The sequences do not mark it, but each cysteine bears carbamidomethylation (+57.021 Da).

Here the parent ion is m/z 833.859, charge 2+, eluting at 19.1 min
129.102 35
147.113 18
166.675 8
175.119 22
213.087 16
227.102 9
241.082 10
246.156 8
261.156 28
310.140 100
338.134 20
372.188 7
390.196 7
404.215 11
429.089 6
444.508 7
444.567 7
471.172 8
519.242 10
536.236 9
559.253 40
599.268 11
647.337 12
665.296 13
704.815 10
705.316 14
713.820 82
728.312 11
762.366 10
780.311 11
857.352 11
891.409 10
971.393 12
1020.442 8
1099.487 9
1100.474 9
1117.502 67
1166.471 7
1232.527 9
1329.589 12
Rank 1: [Gln->pyro-Glu]-QEPPDPEEDKEENK (confident, 99%)
Modified residues: cyclisation to pyroglutamate on the N-terminus
Elemental formula: C69H103N17O31
Matched intensity: 85%
Bonds covered: 12 of 13
From protein: Methyl-CpG-binding domain protein 1 (MBD1, Q9UIS9)
Protein positions: 539-552
Observed mass: 1665.703 Da
Peak labels:
y1-18: 129.10
y1: 147.11
a2: 213.09
EP internal: 227.10
b2: 241.08
y2: 261.16
a3: 310.14
b3: 338.13
y3-18: 372.19
y3: 390.20
DPEE internal: 471.17
y4: 519.24
PPDPE internal: 536.24
y9^2: 559.25
PEEDK internal: 599.27
y5: 647.34
y11^2: 665.30
y12-18^2: 704.82
y12-17^2: 705.32
y12^2: 713.82
PEEDKE internal: 728.31
y6: 762.37
y7: 891.41
y8: 1020.44
y9-18: 1099.49
y9-17: 1100.47
y9: 1117.50
y10: 1232.53
y11: 1329.59

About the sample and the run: Derived from Homo sapiens. The sample: clinical group: histologically normal; time: adult; material: adrenal gland; extract: basic reversed-phase peptide fractionation; method: basic reversed-phase fractionation, LTQ Orbitrap Velos; fraction: 07. The sample was digested using trypsin. Fragmentation technique: HCD.